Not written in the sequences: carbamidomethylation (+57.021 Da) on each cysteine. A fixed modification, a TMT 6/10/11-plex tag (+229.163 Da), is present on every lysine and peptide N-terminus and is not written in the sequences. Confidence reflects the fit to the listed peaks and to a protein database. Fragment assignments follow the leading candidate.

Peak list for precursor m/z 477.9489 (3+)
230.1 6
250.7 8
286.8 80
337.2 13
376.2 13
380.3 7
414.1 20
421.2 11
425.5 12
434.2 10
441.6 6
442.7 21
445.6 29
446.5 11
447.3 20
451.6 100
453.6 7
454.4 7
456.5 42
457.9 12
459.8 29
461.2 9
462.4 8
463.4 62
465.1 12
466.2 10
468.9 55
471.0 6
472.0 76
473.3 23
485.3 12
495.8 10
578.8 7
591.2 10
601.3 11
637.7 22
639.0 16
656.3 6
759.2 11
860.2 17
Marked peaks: y1 +K (376.2), y2 +S (463.4), y3 +Q (591.2), y5 +PA (759.2), y5++ (380.3), y6 +T (860.2), b3++ +RAD (286.8), b4++ +T (337.2), b6++ +PA (421.2), b7++ +Q (485.3), b4-NH3 (656.3), precursor-H2O+++ (472.0)
Peptide call: RADTPAQSK - almost certain, 99%
Chemical formula: C55[13C]8H108N16[15N]2O19
Calculated mass: 1430.8247 Da
Intensity explained: 37%
Bond coverage: 5 of 8
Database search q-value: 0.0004
Observed mass: 1430.825 Da

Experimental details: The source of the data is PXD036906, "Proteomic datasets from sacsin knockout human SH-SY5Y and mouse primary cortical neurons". The biological material was derived from Mus musculus. Proteolysis: trypsin. The fragments were produced by CID. Fragment masses are of low resolution, good to about 0.5 m/z.